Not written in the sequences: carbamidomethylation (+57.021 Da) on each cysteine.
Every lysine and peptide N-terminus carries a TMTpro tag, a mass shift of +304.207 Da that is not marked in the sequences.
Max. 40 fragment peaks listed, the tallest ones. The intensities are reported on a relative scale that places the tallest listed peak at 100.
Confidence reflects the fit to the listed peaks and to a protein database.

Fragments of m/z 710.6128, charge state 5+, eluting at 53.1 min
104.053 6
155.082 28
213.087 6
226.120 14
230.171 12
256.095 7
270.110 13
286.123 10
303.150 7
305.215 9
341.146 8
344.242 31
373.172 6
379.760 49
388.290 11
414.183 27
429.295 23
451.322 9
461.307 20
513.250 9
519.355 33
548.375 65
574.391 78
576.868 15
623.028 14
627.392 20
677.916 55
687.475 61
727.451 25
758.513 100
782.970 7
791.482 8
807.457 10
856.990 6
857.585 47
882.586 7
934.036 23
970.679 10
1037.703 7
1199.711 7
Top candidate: GVLIAVLDTGVDPGAPGMQVTTDGKPK (confidence 99%)
Modifications: only the fixed ones; Precursor error: +4.8 ppm; Order not fixed by the main ion series: G1-V2, L7-A15, P16-M18, G24-K25
Annotation: 104.053 is imm. M | 155.082 is PG internal | 213.087 is DP internal | 226.120 is PGA internal | 270.110 is DPG internal | 286.123 is PGM internal | 305.215 is cleaved tag | 341.146 is DPGA internal | 373.172 is DTGV internal | 414.183 is PGMQ internal | 451.322 is y1 | 461.307 is b2 | 513.250 is PGMQV internal | 519.355 is y4(2+) | 548.375 is y2 | 574.391 is b3 | 576.868 is y5(2+) | 623.028 is y12(3+) | 627.392 is y6(2+) | 677.916 is y7(2+) | 687.475 is b4 | 727.451 is y8(2+) | 758.513 is b5 | 782.970 is y9-NH3(2+) | 791.482 is y9(2+) | 857.585 is b6 | 934.036 is y12(2+) | 1037.703 is y4

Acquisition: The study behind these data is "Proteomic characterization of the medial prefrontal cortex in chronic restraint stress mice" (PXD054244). The sample was obtained from Mus musculus. The sample: material: medial prefrontal cortex. Enzyme: trypsin. Source instrument: Orbitrap Fusion Lumos.